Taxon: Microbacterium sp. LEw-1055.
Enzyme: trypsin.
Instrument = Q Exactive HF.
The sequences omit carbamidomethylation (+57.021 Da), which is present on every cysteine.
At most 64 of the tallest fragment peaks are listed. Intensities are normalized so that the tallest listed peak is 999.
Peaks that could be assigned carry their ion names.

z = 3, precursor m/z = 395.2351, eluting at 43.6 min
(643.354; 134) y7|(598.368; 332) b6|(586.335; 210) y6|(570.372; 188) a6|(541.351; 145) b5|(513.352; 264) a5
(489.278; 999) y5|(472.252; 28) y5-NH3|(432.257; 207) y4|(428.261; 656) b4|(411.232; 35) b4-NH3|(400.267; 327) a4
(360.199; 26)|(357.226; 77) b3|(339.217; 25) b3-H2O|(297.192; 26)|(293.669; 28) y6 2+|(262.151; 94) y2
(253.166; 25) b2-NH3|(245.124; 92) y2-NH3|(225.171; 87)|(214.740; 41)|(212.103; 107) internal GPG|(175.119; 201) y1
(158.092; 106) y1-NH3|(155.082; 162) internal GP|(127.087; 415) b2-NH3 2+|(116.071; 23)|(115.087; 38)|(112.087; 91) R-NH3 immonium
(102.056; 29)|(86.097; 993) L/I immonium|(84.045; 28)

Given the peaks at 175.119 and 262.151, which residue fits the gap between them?
The two peaks differ by 87.032; this matches serine (S), residue mass 87.032.

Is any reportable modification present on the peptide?
None.

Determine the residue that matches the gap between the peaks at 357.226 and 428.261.
For a gap of 71.035, the match is alanine (A), with residue mass 71.037.

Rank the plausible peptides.
RLSALGPGGLSR (very high, 99%)

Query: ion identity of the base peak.
It is y5 at m/z 489.278: the last 5 residues (GGLSR), charge 1+.

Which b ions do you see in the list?
b3, b4, b5 and b6.